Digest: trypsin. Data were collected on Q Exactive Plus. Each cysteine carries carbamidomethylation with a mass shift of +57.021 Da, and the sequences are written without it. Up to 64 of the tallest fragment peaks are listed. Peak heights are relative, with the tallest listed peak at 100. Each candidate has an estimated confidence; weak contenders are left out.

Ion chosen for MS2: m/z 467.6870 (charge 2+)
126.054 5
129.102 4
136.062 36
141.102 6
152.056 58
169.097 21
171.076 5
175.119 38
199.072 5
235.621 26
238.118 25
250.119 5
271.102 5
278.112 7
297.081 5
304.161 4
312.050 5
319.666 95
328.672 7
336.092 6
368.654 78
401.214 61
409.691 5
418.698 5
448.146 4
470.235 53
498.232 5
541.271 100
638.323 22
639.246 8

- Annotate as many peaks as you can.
  y1 = 175.119, y2 = 304.161, y3 = 401.214, y5 = 639.246, y6 2+ = 368.654, b2 = 199.072, y4-H3PO4 = 470.235, y4-H3PO4 2+ = 235.621, y5-H3PO4 = 541.271, y6-H3PO4 = 638.323, y6-H3PO4 2+ = 319.666, b3-H2O = 278.112, a2 = 171.076, precursor-H3PO4 2+ = 418.698, internal PA-CO = 141.102, internal PA = 169.097

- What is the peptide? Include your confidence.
  [Gln->pyro-Glu]-QSPAS[Phospho]PER (prob. 99%)

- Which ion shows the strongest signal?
  Identity of m/z 541.271: y5-H3PO4 - the last 5 residues (ASPER), charge 1+ after loss of phosphoric acid.